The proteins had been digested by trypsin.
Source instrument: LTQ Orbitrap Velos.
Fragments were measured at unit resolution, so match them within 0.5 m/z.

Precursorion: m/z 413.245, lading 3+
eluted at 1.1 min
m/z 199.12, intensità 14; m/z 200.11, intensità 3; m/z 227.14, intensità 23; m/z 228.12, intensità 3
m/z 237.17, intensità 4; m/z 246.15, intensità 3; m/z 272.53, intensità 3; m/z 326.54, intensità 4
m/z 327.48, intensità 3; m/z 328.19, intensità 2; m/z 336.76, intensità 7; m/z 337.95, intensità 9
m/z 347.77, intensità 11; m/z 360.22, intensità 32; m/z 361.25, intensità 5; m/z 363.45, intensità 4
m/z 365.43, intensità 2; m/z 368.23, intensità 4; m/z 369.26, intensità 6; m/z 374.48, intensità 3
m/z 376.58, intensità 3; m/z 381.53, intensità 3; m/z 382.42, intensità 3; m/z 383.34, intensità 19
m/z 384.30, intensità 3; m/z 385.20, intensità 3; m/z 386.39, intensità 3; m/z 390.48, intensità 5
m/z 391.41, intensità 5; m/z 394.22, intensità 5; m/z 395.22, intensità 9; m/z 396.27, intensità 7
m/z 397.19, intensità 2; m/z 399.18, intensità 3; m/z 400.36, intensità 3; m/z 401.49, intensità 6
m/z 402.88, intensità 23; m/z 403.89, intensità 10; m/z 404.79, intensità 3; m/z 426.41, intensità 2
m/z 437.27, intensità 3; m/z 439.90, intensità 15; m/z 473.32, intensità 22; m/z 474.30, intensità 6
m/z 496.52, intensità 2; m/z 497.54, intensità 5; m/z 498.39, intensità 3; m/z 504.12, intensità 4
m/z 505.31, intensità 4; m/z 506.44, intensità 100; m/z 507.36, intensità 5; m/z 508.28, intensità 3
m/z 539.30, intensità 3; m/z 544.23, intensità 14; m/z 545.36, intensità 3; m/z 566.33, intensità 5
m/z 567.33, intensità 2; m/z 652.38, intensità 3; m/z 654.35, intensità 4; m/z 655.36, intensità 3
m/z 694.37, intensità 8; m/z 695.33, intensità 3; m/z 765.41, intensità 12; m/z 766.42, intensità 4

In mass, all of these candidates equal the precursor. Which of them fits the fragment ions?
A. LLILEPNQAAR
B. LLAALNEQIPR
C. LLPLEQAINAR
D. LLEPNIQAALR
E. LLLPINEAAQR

Best fit: C
Matched b and y ions by option: 4 for A, 5 for B, 14 for C, 3 for D and 5 for E.

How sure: 99%
Ion assignments: {"y2+": 246.15, "y3+": 360.22, "y4+": 473.32, "y5+": 544.23, "y9++": 506.44, "b2+": 227.14, "b4+": 437.27, "b5+": 566.33, "b6+": 694.37, "b6++": 347.77, "b7+": 765.41, "b7++": 383.34, "b8++": 439.90, "a2+": 199.12, "y3+ iso1": 361.25, "y4+ iso1": 474.30, "y5+ iso1": 545.36, "b5+ iso1": 567.33, "b6+ iso1": 695.33, "b7+ iso1": 766.42}